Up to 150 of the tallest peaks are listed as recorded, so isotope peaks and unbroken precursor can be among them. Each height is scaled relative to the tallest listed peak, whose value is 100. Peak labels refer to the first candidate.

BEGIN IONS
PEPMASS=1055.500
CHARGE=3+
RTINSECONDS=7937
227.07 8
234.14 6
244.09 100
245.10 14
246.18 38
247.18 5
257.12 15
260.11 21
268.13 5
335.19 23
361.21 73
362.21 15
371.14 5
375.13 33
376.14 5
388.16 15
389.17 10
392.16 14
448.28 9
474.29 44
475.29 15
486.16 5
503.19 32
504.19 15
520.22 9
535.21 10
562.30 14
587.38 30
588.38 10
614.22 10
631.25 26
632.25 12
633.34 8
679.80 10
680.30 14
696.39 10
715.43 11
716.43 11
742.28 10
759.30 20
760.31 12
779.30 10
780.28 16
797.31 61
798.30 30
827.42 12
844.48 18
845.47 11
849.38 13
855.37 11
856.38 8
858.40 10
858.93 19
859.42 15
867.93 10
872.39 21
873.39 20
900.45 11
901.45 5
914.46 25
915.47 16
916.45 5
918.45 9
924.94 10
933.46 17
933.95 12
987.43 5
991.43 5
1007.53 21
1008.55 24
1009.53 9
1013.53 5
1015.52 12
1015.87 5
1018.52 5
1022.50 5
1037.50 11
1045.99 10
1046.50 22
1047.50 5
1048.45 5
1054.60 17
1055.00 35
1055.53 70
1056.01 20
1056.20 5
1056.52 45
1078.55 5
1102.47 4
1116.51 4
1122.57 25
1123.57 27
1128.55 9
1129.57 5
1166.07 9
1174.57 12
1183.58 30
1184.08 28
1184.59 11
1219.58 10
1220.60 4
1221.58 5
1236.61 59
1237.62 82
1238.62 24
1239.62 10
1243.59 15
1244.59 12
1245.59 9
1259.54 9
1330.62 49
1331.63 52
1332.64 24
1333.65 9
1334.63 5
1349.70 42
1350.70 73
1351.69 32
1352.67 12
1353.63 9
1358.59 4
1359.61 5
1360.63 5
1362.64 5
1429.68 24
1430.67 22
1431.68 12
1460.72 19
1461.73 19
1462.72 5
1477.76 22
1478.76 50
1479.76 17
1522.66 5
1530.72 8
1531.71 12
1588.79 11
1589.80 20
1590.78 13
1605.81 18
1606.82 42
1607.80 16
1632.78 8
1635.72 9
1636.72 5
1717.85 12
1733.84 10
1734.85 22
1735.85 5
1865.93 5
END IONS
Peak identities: 246.18 is y(2), 247.18 is y(2) isotope, 361.21 is y(3), 362.21 is y(3) isotope, 375.13 is int DQM, 376.14 is int DQM isotope, 388.16 is int QMQ, 474.29 is y(4), 475.29 is y(4) isotope, 503.19 is int DQMQ, 504.19 is int DQMQ isotope, 587.38 is y(5), 588.38 is y(5) isotope, 715.43 is y(6), 844.48 is y(7), 858.93 is y(14)-NH3++, 1007.53 is y(8), 1045.99 is y(17)-NH3++, 1122.57 is y(9), 1123.57 is y(9) isotope, 1219.58 is y(10)-NH3, 1236.61 is y(10), 1237.62 is y(10) isotope, 1238.62 is y(10) 2nd isotope, 1239.62 is y(10) 3rd isotope, 1349.70 is y(11), 1460.72 is y(12)-NH3, 1461.73 is y(12)-NH3 isotope, 1462.72 is y(12)-NH3 2nd isotope, 1477.76 is y(12), 1588.79 is y(13)-NH3, 1589.80 is y(13)-NH3 isotope, 1605.81 is y(13), 1733.84 is y(14), 1734.85 is y(14) isotope, 1735.85 is y(14) 2nd isotope
Top candidate: [+42.0106]-EREMAEIRDQMQQQLNDYEQLLDVK (0.90)
Calculated mass: 3163.4914 Da; Backbone bonds with an ion: 13 of 24; Source protein: Lamin-B1 (LMNB1, P20700)

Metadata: Organism of origin: Homo sapiens. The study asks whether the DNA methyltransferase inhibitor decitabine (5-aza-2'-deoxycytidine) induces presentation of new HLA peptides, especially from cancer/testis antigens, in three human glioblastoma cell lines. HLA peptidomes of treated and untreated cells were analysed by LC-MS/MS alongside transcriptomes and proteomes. Sample conditions: material: glioblastoma cell line cells. Acquired with HCD fragmentation.